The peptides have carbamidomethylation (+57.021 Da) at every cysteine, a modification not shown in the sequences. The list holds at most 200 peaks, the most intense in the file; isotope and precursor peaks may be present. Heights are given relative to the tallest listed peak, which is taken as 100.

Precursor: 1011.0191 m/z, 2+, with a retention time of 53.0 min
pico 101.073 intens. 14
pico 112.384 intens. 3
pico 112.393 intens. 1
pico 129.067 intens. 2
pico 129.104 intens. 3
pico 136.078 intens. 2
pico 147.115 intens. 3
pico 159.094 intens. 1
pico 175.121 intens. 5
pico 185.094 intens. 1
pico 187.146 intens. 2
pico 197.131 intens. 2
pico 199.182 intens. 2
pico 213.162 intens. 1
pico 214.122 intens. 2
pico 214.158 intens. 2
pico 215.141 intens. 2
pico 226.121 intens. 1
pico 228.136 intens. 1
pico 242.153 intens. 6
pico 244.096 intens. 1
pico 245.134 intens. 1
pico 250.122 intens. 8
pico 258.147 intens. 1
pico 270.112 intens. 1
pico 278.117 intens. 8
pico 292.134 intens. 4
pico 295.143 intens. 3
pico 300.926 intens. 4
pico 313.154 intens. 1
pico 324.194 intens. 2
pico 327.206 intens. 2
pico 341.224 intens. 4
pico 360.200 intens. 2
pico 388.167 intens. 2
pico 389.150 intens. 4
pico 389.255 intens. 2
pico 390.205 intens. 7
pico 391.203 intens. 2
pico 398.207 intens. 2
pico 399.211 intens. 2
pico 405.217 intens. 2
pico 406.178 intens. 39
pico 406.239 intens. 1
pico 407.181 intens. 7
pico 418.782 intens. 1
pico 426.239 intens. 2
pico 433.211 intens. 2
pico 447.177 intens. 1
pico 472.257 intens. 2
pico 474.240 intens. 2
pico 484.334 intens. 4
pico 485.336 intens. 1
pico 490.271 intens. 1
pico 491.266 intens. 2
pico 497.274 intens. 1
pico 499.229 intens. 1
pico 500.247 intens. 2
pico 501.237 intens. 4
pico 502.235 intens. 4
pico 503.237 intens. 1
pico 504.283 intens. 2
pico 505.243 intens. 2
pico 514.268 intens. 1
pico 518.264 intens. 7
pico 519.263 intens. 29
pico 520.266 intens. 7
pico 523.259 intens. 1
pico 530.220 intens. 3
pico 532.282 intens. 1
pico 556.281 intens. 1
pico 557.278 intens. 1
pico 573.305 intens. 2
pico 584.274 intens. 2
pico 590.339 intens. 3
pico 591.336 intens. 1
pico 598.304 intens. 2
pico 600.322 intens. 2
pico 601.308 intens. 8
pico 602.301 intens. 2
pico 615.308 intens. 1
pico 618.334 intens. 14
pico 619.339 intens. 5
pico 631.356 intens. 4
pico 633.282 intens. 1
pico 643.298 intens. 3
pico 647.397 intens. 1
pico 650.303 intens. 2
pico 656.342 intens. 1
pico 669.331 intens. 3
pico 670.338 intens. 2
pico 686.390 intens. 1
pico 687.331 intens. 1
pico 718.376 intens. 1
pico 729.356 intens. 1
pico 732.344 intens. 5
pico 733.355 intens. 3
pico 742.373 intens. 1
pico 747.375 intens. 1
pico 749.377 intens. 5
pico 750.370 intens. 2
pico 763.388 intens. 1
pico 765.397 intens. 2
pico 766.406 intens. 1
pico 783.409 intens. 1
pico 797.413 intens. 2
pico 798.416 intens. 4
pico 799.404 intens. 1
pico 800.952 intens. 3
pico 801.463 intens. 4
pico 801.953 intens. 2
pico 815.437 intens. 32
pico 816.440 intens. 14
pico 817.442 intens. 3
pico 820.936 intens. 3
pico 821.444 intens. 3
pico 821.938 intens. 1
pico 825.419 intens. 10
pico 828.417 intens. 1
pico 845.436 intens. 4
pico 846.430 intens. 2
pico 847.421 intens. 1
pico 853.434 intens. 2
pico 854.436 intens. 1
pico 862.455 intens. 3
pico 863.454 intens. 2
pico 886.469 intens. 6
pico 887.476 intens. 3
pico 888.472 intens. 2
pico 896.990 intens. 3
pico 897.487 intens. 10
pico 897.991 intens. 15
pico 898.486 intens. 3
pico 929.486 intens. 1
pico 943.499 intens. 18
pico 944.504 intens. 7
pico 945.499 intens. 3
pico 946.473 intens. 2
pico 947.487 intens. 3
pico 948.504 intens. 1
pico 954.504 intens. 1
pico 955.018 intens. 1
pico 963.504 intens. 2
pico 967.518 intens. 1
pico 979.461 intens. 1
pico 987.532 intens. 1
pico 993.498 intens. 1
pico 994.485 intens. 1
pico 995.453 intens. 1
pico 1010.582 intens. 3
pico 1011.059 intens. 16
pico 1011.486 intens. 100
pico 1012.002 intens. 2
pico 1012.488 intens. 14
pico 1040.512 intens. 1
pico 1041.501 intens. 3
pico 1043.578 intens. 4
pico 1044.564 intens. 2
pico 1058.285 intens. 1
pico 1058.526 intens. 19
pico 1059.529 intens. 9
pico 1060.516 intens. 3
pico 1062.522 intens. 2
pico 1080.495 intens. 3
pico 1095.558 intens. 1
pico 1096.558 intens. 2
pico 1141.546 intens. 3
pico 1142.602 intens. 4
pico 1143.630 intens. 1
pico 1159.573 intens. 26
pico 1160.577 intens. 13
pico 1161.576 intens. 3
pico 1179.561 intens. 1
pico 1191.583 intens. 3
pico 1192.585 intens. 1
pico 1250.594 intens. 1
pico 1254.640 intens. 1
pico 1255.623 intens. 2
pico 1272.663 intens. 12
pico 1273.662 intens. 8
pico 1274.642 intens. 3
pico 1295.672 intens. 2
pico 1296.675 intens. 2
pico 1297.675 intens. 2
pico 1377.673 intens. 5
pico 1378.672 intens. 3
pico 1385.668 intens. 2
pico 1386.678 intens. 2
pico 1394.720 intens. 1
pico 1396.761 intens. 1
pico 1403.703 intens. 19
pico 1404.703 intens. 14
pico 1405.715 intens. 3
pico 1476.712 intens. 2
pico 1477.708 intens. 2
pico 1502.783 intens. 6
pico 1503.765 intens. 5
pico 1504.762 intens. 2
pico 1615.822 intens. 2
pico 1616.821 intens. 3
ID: NYQLVMLTN[Deamidated]GAPSLQNEK, 99%
Elemental formula: C87H141N23O30S
Bonds covered: 15 of 17
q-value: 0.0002
Measured neutral mass: 2020.024 Da
Order not fixed by the main ion series: N1-Y2, N16-E17
Interpreted peaks:
| m/z | ion |
|---|---|
| 101.07 | imm(Q) |
| 129.07 | internal-GA |
| 129.10 | y1-H2O |
| 136.08 | imm(Y) |
| 147.12 | y1 |
| 185.09 | internal-PS |
| 187.15 | internal-LT-CO |
| 197.13 | internal-LT-H2O |
| 213.16 | internal-LV |
| 214.16 | internal-QL-CO |
| 215.14 | internal-LT |
| 226.12 | internal-GAP |
| 242.15 | internal-QL |
| 244.10 | internal-NE |
| 245.13 | internal-ML |
| 250.12 | a2 |
| 258.15 | y2-H2O |
| 278.12 | b2 |
| 292.13 | internal-YQ |
| 313.15 | internal-GAPS |
| 341.22 | internal-QLV |
| 388.17 | b3-H2O |
| 389.15 | b3-NH3 |
| 390.21 | y3 |
| 405.22 | internal-YQL |
| 406.18 | b3 |
| 407.18 | b3+i |
| 426.24 | internal-PSLQ |
| 472.26 | y9(2+) |
| 491.27 | a4 |
| 500.25 | y4-H2O |
| 501.24 | y4-NH3 |
| 502.24 | b4-NH3 |
| 503.24 | b4-NH3+i |
| 518.26 | y4 |
| 519.26 | b4 |
| 520.27 | b4+i |
| 590.34 | a5 |
| 600.32 | b5-H2O |
| 601.31 | b5-NH3 |
| 618.33 | b5 |
| 619.34 | b5+i |
| 631.36 | y5 |
| 669.33 | internal-PSLQNE |
| 670.34 | internal-PSLQNE+i |
| 718.38 | y6 |
| 732.34 | b6-NH3 |
| 749.38 | b6 |
| 798.42 | y7-NH3 |
| 815.44 | y7 |
| 816.44 | y7+i |
| 817.44 | y7+2i |
| 845.44 | b7-NH3 |
| 862.46 | b7 |
| 863.45 | b7+i |
| 886.47 | y8 |
| 887.48 | y8+i |
| 888.47 | y8+2i |
| 943.50 | y9 |
| 944.50 | y9+i |
| 946.47 | b8-NH3 |
| 963.50 | b8 |
| 1040.51 | y10-H2O |
| 1041.50 | y10-NH3 |
| 1058.53 | y10 |
| 1059.53 | y10+i |
| 1060.52 | b9-H2O |
| 1159.57 | y11 |
| 1160.58 | y11+i |
| 1161.58 | y11+2i |
| 1254.64 | y12-H2O |
| 1255.62 | y12-NH3 |
| 1272.66 | y12 |
| 1273.66 | y12+i |
| 1403.70 | y13 |
| 1404.70 | y13+i |
| 1405.72 | y13+2i |
| 1502.78 | y14 |
| 1503.77 | b14 |
| 1504.76 | b14+i |

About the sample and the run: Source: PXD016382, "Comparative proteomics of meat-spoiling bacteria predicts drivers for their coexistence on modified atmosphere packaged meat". The sample: material: bacterial cells; medium: meat simulation medium; time: exponential growth phase. Digestion protease: trypsin. The spectra come from Q Exactive HF-X, and fragmentation was by HCD.